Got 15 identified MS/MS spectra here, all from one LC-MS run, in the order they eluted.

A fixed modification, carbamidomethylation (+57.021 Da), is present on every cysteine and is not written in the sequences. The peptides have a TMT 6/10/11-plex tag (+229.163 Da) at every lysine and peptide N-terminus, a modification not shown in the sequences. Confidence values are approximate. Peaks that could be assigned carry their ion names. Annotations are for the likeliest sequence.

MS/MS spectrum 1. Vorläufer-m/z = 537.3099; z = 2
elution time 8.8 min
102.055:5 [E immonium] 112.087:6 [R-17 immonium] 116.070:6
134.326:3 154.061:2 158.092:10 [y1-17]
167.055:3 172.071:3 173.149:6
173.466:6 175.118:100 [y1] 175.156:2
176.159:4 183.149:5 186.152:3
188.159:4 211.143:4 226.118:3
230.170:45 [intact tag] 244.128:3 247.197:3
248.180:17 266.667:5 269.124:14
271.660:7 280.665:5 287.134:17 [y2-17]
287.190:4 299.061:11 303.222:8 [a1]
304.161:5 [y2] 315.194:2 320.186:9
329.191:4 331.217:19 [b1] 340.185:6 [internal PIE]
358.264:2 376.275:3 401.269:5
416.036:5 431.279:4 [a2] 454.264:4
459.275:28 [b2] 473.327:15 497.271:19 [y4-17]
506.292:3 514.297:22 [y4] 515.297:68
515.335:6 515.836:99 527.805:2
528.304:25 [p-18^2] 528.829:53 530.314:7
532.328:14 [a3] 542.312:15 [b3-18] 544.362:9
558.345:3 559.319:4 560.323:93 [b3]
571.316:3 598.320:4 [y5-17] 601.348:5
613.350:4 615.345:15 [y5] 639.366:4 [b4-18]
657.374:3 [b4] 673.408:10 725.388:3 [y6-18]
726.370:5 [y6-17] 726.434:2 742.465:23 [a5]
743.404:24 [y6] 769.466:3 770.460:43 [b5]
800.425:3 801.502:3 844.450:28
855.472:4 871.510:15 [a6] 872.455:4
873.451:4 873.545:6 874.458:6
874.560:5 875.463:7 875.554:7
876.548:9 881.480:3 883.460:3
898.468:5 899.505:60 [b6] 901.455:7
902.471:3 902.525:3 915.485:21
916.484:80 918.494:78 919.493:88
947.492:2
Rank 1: TQTPIER, probability 99%
Precursor mass error: -2.5 ppm
Share of listed intensity explained: 43%
Species: Chaetomium thermophilum

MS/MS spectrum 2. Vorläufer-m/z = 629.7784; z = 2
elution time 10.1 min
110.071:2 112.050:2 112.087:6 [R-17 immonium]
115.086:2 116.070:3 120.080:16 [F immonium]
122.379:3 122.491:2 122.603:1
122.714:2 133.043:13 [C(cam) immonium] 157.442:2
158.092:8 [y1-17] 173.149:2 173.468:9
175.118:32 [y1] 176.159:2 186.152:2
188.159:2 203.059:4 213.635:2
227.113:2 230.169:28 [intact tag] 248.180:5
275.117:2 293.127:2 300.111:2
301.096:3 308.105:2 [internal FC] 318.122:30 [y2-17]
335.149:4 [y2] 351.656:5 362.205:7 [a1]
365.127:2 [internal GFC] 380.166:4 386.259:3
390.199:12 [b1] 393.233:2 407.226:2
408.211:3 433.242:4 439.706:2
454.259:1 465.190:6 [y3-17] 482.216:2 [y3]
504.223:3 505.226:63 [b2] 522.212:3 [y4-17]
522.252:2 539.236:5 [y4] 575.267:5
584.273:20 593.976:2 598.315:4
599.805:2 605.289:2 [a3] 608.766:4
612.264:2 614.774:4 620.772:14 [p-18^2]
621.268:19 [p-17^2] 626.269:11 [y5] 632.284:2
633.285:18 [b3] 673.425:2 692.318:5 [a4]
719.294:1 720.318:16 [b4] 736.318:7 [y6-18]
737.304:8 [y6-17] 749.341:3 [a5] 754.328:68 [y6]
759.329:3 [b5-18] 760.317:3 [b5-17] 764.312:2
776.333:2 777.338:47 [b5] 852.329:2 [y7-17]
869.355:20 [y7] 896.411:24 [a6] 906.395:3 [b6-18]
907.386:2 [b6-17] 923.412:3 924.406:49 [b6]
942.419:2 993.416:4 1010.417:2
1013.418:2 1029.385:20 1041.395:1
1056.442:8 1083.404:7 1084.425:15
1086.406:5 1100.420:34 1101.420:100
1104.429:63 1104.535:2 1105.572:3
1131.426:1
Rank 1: CDQSGFCR, probability 99%
Precursor mass error: -0.9 ppm
Share of listed intensity explained: 58%
Species: Chaetomium thermophilum

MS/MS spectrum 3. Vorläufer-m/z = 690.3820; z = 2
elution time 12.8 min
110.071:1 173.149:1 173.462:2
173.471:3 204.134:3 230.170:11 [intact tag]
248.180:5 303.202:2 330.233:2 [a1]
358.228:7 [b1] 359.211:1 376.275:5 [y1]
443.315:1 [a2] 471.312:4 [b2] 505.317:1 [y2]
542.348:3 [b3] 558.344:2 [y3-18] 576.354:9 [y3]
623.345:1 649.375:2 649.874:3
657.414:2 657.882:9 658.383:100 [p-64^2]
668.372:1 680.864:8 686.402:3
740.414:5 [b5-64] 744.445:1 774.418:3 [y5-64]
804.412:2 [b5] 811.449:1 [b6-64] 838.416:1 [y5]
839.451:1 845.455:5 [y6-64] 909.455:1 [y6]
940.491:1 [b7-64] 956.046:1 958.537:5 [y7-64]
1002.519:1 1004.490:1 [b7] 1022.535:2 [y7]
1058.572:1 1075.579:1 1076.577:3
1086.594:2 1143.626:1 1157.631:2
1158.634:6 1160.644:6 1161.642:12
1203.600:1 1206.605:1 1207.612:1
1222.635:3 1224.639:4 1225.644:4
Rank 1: QLAM(ox)DAEK, probability 99%
Precursor mass error: -2.7 ppm
Share of listed intensity explained: 63%
Species: Chaetomium thermophilum

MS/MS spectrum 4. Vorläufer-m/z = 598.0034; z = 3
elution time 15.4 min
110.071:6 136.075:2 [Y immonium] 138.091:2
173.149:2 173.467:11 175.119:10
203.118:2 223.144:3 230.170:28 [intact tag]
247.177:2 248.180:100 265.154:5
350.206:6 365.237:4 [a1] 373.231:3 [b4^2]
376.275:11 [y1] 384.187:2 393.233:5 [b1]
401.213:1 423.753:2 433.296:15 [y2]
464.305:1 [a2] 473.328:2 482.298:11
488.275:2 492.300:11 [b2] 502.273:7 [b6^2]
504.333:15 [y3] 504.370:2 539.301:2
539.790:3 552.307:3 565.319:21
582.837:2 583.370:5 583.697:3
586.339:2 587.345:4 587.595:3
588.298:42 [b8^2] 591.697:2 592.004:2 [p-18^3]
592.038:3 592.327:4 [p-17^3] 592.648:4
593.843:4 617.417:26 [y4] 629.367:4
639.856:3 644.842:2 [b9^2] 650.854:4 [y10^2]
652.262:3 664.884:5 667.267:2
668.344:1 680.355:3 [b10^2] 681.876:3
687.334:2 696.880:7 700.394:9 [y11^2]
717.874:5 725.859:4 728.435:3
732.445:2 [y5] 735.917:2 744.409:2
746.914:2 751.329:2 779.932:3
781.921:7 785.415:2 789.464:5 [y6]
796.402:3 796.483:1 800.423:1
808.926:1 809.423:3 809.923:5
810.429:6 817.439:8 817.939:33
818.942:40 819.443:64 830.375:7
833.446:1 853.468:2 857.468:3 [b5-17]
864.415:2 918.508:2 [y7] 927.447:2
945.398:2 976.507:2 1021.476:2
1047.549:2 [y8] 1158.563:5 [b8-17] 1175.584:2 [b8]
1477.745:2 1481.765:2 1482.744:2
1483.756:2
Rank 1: YVPREEGDLAGK, probability 99%
Precursor mass error: -2.7 ppm
Share of listed intensity explained: 30%
Species: Chaetomium thermophilum

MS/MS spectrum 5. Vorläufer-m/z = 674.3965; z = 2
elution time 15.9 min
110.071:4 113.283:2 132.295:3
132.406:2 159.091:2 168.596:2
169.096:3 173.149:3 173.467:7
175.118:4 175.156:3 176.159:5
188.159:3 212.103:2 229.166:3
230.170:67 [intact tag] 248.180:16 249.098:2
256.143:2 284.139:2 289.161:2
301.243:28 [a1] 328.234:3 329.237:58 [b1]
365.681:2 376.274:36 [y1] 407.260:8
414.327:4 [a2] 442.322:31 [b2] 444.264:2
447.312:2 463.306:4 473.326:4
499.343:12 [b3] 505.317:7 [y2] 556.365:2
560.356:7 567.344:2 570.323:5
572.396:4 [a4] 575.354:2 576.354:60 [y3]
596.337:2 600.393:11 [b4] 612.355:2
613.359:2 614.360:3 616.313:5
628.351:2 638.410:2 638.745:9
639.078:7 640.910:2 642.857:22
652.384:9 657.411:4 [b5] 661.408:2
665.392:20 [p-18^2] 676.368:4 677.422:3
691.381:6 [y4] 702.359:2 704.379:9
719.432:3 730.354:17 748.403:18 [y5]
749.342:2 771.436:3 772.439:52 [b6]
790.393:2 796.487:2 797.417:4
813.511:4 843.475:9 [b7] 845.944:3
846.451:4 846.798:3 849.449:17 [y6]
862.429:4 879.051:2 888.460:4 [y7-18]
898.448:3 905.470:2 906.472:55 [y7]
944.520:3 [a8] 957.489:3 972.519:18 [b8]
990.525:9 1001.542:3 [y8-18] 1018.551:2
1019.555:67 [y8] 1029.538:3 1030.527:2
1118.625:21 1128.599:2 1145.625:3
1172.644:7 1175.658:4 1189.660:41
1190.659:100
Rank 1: VLGTGDAEK, probability 99%
Precursor mass error: -2.0 ppm
Share of listed intensity explained: 56%
Species: Chaetomium thermophilum

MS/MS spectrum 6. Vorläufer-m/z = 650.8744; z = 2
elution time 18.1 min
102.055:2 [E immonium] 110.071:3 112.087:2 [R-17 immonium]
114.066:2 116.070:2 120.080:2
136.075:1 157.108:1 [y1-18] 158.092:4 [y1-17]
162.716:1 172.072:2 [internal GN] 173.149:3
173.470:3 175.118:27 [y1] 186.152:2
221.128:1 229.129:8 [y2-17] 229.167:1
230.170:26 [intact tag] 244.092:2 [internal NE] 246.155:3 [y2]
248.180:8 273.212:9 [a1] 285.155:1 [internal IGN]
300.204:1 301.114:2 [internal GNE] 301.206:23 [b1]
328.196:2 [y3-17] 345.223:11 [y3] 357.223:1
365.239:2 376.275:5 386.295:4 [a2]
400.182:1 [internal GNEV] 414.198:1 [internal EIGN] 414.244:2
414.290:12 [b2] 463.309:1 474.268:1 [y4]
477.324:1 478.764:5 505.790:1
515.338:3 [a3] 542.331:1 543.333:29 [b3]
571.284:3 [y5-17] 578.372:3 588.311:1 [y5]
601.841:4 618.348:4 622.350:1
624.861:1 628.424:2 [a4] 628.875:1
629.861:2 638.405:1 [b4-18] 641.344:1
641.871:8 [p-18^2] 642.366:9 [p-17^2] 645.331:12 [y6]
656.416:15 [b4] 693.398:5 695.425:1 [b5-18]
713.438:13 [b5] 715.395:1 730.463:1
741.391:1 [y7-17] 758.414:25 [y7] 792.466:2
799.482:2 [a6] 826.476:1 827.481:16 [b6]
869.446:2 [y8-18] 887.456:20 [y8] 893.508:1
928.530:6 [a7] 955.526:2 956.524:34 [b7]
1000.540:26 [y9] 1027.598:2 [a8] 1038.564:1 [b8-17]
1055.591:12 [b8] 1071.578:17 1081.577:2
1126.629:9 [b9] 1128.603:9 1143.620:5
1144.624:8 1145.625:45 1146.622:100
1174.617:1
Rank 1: AIEIGNEVAR, probability 99%
Precursor mass error: -0.5 ppm
Share of listed intensity explained: 59%
Species: Chaetomium thermophilum

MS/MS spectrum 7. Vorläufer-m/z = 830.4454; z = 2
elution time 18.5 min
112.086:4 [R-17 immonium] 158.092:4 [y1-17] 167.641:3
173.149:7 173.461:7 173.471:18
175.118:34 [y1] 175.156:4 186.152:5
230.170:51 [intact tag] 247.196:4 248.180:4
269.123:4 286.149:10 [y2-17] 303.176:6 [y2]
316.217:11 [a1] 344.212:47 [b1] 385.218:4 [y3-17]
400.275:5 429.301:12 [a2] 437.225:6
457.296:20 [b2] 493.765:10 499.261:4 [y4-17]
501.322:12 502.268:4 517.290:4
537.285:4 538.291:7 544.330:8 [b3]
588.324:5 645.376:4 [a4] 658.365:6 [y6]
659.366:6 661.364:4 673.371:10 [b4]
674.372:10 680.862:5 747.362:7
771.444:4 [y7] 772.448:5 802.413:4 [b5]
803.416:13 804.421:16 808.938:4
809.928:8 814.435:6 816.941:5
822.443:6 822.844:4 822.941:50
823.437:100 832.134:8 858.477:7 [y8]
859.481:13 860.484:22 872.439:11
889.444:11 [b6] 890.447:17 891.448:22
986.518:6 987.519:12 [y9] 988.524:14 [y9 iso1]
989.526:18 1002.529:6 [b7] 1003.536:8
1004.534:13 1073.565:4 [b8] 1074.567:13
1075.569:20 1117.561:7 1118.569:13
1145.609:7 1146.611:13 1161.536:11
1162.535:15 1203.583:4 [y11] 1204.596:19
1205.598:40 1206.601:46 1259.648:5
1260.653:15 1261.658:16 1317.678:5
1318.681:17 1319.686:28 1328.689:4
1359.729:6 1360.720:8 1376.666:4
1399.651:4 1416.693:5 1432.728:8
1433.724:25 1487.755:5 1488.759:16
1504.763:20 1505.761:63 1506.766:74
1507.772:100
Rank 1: NLSEESLAANVQR, probability 99%
Precursor mass error: -1.7 ppm
Share of listed intensity explained: 21%
Species: Chaetomium thermophilum

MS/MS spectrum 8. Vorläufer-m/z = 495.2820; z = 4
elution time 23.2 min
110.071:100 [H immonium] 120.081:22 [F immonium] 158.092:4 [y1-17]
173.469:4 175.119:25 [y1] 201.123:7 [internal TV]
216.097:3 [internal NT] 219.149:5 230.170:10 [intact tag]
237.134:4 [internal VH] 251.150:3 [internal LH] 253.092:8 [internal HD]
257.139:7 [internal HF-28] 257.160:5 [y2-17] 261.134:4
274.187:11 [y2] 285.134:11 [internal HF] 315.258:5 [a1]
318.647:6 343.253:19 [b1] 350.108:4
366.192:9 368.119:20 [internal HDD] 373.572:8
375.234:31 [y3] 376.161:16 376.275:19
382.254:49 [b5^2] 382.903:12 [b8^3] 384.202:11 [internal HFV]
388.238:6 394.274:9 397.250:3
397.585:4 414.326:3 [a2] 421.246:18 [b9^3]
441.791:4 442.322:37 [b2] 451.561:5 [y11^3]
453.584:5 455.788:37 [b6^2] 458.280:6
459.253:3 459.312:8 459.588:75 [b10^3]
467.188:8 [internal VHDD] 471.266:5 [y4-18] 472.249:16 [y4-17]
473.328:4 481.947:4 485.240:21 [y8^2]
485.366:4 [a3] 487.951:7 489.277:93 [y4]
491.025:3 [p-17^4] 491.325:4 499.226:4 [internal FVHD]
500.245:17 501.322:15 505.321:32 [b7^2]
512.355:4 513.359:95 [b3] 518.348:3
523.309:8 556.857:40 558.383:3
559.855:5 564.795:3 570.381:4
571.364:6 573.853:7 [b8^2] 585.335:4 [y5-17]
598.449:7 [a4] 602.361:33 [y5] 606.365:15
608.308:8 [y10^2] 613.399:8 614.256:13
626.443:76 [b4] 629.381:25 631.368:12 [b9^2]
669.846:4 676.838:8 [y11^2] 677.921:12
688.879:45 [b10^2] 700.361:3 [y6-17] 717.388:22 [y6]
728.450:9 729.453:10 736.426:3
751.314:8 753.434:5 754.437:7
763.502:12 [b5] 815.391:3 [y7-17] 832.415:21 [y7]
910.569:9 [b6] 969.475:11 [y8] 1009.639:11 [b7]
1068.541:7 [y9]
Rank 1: LVALHFVHDDINTVR, probability 99%
Precursor mass error: -0.5 ppm
Share of listed intensity explained: 75%
Species: Chaetomium thermophilum
Further peaks fit a co-eluting peptide: TGIQVFTEK/3 at m/z 494.30, with y1 376.275, b2 388.238, b3 501.322, y3 606.365, b4 629.381, b5 728.450, y4 753.434

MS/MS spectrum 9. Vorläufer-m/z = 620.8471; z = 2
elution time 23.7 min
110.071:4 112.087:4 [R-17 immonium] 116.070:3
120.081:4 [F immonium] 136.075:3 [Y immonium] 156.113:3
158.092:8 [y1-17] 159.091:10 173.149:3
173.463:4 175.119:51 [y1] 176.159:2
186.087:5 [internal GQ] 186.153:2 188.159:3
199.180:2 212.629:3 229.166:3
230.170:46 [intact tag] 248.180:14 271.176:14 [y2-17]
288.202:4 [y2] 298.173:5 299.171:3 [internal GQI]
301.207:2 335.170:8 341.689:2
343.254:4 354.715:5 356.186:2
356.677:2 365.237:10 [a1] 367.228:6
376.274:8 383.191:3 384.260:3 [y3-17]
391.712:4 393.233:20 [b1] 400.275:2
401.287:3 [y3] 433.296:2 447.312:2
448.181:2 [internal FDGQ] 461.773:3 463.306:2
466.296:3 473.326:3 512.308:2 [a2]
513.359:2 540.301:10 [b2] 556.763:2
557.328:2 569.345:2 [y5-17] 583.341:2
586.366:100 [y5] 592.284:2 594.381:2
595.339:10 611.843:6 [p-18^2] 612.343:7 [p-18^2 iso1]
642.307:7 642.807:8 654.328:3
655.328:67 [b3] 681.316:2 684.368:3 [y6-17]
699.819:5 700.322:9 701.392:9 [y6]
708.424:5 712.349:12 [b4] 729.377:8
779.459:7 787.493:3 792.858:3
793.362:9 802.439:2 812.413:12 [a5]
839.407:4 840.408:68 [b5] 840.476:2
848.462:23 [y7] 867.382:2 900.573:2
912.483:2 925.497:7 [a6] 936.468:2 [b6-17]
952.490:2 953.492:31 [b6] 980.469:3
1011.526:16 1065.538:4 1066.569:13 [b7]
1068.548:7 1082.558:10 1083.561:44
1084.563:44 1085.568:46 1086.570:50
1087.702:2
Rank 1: YFDGQILR, probability 99%
Precursor mass error: -1.5 ppm
Share of listed intensity explained: 55%
Species: Chaetomium thermophilum

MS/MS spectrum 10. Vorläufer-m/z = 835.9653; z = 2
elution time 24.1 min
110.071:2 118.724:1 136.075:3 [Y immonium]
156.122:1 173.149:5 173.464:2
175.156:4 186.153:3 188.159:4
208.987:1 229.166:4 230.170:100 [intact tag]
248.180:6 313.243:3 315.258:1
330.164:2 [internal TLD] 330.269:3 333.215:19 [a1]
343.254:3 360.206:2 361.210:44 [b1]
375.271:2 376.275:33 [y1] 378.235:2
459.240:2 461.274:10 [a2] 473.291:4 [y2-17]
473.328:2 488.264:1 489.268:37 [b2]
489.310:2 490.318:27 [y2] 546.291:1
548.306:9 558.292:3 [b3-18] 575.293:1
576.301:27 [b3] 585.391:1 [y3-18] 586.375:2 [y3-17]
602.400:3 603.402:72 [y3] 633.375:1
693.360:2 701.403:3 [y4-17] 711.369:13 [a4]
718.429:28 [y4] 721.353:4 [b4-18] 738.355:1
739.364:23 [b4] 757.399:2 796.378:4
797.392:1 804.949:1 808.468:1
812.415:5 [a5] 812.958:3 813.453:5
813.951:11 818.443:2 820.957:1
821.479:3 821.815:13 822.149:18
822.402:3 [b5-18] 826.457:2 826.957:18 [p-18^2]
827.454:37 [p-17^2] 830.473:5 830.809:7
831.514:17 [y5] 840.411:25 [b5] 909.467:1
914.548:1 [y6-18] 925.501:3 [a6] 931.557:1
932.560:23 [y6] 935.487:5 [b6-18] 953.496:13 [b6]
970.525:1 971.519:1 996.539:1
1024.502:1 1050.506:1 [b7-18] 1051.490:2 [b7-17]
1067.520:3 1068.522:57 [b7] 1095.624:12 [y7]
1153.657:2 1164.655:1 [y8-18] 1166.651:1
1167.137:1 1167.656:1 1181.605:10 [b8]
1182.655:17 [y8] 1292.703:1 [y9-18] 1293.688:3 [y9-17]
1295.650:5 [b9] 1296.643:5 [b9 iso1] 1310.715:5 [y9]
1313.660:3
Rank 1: MQSYTLDLNK, probability 99%
Precursor mass error: +2.7 ppm
Share of listed intensity explained: 81%
Species: Chaetomium thermophilum

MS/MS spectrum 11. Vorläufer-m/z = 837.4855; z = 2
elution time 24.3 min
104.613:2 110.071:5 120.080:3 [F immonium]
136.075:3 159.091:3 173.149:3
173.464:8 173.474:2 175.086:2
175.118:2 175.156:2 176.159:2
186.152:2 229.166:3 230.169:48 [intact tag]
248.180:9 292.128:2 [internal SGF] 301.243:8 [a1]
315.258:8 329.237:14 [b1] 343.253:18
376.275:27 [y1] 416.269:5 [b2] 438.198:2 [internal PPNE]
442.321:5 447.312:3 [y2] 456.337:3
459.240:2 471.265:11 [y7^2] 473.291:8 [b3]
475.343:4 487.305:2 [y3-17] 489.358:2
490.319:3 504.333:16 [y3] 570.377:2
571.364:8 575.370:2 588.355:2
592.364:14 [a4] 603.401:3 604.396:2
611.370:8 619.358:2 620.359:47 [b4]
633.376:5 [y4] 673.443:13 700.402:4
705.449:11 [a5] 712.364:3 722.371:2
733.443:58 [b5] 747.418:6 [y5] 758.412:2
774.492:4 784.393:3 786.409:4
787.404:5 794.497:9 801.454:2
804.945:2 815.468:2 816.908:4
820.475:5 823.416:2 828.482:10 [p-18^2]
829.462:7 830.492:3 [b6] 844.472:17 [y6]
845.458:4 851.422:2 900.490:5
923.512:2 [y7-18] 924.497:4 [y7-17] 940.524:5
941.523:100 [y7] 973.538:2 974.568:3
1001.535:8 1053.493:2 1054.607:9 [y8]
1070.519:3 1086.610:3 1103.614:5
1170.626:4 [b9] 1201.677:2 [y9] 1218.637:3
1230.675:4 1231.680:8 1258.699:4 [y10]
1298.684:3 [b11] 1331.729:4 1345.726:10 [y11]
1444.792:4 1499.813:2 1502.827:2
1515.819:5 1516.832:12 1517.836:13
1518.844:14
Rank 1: VSGFLPPNEGAK, probability 99%
Precursor mass error: +0.6 ppm
Share of listed intensity explained: 60%
Species: Chaetomium thermophilum

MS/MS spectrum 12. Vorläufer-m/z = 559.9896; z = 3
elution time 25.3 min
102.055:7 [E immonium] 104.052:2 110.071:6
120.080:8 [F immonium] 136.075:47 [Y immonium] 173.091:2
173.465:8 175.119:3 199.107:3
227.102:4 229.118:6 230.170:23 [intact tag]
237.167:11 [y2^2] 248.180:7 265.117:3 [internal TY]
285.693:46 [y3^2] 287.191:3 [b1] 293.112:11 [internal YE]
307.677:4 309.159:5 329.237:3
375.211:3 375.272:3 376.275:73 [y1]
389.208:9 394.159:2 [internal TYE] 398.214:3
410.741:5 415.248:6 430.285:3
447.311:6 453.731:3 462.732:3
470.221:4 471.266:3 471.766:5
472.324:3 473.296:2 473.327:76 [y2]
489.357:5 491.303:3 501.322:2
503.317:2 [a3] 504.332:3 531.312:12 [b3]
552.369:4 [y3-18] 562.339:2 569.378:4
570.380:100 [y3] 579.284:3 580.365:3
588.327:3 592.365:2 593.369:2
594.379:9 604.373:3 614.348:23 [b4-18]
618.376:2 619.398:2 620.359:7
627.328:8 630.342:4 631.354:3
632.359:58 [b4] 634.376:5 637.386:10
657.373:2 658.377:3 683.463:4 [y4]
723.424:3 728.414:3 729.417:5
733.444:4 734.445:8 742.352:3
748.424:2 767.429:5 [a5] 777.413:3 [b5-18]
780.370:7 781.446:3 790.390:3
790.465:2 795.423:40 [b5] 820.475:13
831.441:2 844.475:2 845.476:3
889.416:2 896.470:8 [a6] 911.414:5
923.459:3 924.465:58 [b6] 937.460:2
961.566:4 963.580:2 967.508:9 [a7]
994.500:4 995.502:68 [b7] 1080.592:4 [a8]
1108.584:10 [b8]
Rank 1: GPFTYEALPPK, probability 99%
Precursor mass error: -4.4 ppm
Share of listed intensity explained: 71%
Species: Chaetomium thermophilum

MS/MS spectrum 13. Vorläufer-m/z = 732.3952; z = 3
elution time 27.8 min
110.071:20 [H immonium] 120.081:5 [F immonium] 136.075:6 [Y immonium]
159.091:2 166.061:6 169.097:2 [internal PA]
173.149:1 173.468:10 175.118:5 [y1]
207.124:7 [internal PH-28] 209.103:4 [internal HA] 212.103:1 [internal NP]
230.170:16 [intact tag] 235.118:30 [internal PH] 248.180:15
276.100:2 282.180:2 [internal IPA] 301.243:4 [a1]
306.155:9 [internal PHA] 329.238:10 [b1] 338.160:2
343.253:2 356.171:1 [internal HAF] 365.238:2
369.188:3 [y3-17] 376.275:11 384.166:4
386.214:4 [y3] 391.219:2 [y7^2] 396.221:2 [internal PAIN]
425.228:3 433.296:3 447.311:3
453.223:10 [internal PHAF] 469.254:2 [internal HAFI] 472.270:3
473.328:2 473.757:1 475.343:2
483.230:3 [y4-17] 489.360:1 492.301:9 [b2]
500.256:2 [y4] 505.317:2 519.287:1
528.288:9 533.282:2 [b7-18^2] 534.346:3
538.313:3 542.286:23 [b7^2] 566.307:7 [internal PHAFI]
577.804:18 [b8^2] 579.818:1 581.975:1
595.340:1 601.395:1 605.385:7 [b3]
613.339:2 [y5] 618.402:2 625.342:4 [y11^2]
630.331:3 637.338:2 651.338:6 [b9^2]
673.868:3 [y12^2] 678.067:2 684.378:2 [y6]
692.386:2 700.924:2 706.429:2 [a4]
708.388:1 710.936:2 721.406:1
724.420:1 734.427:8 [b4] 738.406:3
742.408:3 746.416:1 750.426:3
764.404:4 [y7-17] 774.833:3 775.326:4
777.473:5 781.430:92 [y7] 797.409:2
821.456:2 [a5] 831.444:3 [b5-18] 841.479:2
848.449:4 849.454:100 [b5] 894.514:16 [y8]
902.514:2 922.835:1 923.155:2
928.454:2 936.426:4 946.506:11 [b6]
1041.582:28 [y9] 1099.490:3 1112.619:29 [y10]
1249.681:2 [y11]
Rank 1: VYLEDPHAFIPAINPNR, probability 99%
Precursor mass error: -4.6 ppm
Share of listed intensity explained: 77%
Species: Chaetomium thermophilum

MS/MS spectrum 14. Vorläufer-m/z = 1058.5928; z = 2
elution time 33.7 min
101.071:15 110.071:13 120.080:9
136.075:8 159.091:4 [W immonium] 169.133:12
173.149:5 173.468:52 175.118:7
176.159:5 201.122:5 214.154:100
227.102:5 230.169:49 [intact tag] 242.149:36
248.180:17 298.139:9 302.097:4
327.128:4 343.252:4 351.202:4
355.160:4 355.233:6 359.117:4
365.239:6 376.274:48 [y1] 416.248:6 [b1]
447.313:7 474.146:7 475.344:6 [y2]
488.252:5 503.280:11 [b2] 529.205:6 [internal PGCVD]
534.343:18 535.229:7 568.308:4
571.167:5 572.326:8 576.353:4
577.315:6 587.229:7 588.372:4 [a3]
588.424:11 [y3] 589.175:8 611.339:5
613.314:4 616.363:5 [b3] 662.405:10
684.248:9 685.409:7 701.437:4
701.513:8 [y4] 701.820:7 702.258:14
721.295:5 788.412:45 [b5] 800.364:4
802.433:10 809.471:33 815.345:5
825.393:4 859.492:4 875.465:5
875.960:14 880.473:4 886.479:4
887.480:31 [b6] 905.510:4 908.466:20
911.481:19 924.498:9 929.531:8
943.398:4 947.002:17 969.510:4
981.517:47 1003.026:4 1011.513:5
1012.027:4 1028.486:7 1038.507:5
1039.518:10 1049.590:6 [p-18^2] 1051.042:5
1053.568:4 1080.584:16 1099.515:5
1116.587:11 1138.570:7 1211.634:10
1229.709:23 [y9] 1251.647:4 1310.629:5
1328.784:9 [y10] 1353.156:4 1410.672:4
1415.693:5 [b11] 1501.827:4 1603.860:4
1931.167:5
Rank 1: WSLGDVPGCVDILVK, probability 99%
Precursor mass error: -4.4 ppm
Share of listed intensity explained: 25%
Species: Chaetomium thermophilum

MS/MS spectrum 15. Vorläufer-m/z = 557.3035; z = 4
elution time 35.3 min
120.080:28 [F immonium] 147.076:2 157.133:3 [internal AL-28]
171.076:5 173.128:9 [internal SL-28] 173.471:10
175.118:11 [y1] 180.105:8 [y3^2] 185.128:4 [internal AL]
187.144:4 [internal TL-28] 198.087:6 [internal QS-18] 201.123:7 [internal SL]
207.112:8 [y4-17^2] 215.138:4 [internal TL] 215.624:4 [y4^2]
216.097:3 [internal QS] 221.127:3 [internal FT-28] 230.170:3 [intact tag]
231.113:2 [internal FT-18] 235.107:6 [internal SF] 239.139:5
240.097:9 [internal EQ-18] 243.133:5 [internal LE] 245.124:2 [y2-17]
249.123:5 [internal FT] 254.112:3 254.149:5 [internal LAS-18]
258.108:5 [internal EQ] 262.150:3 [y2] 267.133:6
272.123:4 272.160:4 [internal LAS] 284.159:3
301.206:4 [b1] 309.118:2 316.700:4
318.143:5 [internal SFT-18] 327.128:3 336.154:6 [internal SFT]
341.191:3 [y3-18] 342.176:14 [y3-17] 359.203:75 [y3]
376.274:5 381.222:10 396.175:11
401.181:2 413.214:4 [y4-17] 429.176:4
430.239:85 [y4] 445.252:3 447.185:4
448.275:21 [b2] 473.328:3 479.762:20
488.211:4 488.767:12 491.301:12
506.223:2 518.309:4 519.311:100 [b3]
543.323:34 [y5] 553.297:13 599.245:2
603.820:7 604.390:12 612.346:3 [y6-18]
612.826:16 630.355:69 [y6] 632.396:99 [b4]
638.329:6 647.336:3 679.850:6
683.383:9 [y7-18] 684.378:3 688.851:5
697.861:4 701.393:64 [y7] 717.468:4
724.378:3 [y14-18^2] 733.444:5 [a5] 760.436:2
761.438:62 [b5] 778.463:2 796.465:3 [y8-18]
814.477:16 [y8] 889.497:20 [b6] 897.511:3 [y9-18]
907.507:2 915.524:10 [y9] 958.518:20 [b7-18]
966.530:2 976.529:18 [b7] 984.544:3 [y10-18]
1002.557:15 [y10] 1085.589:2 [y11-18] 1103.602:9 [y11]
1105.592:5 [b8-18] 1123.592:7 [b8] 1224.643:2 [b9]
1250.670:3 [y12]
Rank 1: AFALEQSFTSTLASLAPSR, probability 99%
Precursor mass error: -2.1 ppm
Share of listed intensity explained: 80%
Species: Chaetomium thermophilum

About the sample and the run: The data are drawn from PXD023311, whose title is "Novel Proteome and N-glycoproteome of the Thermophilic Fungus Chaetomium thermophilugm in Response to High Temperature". Source organism: Thermochaetoides thermophila. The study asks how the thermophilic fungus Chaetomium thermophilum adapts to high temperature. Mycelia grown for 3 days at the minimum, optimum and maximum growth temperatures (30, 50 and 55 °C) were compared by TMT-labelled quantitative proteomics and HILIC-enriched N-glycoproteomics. Sample details: strain: CGMCC 3.17990; material: mycelium; medium: CCM medium; time: 3 days growth; temperature: 30, 50 and 55 °C mixed in one TMT set; fraction: 12. Proteolytic enzyme: trypsin. Mass spectrometer: Q Exactive Plus. Fragmentation method: HCD.